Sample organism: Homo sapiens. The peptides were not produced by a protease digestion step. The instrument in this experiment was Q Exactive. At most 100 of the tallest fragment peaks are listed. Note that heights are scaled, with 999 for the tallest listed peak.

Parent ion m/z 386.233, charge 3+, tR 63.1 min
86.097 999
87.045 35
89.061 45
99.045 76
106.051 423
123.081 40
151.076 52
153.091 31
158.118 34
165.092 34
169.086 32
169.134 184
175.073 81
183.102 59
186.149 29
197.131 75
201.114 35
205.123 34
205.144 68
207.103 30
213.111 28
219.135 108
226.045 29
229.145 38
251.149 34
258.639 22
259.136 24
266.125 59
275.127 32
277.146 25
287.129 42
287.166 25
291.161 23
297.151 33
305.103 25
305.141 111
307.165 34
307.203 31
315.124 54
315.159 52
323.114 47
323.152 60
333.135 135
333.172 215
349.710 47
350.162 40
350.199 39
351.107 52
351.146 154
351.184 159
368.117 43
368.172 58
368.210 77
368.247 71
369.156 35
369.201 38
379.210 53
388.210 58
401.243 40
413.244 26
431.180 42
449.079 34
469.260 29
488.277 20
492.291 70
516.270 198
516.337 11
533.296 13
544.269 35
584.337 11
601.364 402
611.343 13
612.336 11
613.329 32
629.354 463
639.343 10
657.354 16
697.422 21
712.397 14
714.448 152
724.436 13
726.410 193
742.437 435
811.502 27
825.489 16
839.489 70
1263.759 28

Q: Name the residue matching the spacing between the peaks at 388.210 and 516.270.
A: The separation is 128.060, consistent with glutamine (Q) at residue mass 128.059.

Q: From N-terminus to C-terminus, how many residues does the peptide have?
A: It has 10 residues.

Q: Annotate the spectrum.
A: 86.097 imm L/I, 106.051 y1+, 169.134 PV-CO internal, 197.131 PV internal, 219.135 y2+, 251.149 b2+, 258.639 b4++, 266.125 HQ internal, 275.127 HH internal, 379.210 HQI internal, 388.210 b3+, 488.277 a4+, 492.291 HQII internal, 516.270 b4+, 611.343 b5-H2O+, 612.336 b5-NH3+, 629.354 b5+, 714.448 a6+, 724.436 b6-H2O+, 742.437 b6+, 811.502 a7+, 839.489 b7+

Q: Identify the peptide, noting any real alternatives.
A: LHHQIIPVLS [near certain, 99%]

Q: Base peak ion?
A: The ion observed at m/z 86.097 is imm L/I. It represents the immonium ion of leucine or isoleucine.